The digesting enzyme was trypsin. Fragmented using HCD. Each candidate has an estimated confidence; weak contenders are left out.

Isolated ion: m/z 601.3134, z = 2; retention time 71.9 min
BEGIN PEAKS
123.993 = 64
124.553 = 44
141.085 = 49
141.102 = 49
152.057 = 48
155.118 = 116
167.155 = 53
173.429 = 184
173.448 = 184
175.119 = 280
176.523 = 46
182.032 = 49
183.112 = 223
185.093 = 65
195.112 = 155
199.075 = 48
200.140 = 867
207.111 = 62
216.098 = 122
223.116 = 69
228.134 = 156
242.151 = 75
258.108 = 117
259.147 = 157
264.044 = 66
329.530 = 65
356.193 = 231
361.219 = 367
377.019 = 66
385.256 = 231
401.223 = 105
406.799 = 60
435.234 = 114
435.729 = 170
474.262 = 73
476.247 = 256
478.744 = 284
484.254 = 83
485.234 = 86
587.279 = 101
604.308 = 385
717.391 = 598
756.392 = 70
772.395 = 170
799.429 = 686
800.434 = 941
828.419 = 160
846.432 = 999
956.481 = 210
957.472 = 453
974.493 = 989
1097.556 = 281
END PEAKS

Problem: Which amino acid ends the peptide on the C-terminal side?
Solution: Arginine (R)

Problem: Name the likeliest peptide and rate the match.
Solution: NLQELQDSVR 0.99

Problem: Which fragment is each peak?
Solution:
- y7, 846.432
- y8, 974.493
- a2, 200.140
- y6, 717.391
- y8-NH3, 957.472
- y5, 604.308
- y3, 361.219
- y8-H2O++, 478.744
- y1, 175.119
- y4, 476.247
- b3, 356.193
- y8-H2O, 956.481
- y7-H2O, 828.419
- b2, 228.134
- internal QE, 258.108
- y5-NH3, 587.279
- b4, 485.234
- internal LQ, 242.151

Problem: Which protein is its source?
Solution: Centrosomal protein of 120 kDa (Cep120, Q7TSG1), residues 750 to 759.

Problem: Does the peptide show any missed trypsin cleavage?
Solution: Missed sites: 0.